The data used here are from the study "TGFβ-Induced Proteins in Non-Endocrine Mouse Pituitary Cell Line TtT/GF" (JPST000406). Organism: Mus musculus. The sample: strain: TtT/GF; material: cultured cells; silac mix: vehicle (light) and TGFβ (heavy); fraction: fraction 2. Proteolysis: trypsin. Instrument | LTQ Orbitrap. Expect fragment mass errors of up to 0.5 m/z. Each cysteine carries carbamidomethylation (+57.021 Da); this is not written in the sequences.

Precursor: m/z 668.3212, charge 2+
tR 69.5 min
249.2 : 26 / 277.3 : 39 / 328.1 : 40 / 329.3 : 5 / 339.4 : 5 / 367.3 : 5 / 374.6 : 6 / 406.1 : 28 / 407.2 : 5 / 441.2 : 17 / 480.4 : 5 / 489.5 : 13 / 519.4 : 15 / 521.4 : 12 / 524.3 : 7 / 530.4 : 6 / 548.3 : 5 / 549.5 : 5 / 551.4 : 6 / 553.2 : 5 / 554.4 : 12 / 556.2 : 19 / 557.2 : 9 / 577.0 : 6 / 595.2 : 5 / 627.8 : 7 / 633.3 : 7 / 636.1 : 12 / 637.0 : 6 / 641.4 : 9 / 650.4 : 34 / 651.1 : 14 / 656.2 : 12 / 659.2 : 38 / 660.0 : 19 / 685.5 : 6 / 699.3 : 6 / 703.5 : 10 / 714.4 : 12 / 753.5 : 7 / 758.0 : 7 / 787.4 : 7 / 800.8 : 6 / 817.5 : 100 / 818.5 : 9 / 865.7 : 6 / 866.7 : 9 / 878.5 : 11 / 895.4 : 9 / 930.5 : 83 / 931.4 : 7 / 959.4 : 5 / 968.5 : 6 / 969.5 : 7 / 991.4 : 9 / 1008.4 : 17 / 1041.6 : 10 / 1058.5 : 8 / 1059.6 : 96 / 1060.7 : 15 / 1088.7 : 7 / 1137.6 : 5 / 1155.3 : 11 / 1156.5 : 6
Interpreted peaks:
y_2: 328.1
y_3: 441.2
y_4: 556.2
y_5: 703.5
y_6: 817.5
y_7: 930.5
y_8: 1059.6
y_8²⁺: 530.4
b_2: 277.3
b_3: 406.1
b_4: 519.4
b_5: 633.3
b_7: 895.4
b_8: 1008.4
b_9: 1155.3
y_5-H2O: 685.5
y_8-H2O: 1041.6
y_8-H2O²⁺: 521.4
b_7-NH3: 878.5
b_8-NH3: 991.4
b_9-H2O: 1137.6
a_2: 249.2
precursor-H2O²⁺: 659.2
b_3 isotope: 407.2
y_4 isotope: 557.2
y_6 isotope: 818.5
y_7 isotope: 931.4
y_8 isotope: 1060.7
b_9 isotope: 1156.5
Call: FEELNM(+15.99)DLFR(+6.02)
Match confidence: confident
Mods: oxidation on M6 and a heavy SILAC label on R10; Formula: C53[13C]6H88N14O19S; Monoisotopic mass: 1334.6272 Da; Observed mass: 1334.628 Da; Order taken from the database: F1-E2